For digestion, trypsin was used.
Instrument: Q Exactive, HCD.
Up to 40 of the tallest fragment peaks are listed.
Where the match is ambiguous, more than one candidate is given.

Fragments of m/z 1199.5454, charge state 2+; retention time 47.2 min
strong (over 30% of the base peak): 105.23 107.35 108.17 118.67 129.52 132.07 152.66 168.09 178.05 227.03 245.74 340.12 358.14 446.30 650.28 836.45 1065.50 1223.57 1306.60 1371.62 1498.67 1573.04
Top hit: ANGDIGSADVQM[Oxidation]SADNENFSVLK - 0.90
Monoisotopic mass: 2397.0754 Da; Mass error: +0.3 ppm; Matched intensity: 40%; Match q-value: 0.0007; Order not shown by the fragments: A1-D4, I5-V10, Q11-M12, S13-A14, D15-N16, E17-F19, S20-K23
Ions assigned: 446.30 is y4, 836.45 is y7, 1065.50 is y9, 1223.57 is y11, 1498.67 is y13, 358.14 is b4, 340.12 is b4-H2O